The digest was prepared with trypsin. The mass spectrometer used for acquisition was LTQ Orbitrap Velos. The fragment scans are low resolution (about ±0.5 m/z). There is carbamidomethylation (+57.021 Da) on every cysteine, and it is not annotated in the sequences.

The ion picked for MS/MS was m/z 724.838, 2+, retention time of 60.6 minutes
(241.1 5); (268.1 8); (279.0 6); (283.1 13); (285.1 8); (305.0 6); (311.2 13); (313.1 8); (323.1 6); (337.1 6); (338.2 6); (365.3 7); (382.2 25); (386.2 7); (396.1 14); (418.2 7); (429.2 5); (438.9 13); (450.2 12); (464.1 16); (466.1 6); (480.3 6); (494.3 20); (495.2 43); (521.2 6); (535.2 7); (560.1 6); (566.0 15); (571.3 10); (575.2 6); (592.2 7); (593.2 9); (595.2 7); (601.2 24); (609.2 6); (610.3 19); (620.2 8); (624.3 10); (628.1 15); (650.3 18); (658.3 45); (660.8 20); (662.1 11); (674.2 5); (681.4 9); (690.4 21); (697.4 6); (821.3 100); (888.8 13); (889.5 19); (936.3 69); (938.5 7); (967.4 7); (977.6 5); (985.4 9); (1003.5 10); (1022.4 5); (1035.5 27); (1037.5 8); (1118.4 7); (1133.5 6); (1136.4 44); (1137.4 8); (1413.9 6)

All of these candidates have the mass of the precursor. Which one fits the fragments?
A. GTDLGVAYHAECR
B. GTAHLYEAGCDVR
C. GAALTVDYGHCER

Result: C, GAALTVDYGHCER.

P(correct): 0.99
Interpreted peaks: 285.1 -> a4+, 313.1 -> b4+, 386.2 -> a5+, 396.1 -> b5-H2O+, 464.1 -> y3+, 495.2 -> b6-H2O+, 601.2 -> y4+, 610.3 -> b7-H2O+, 658.3 -> y5+, 660.8 -> y11++, 821.3 -> y6+, 936.3 -> y7+, 967.4 -> b10-H2O+, 985.4 -> b10+, 1035.5 -> y8+, 1118.4 -> y9-H2O+, 1136.4 -> y9+, 1137.4 -> y9+ 13C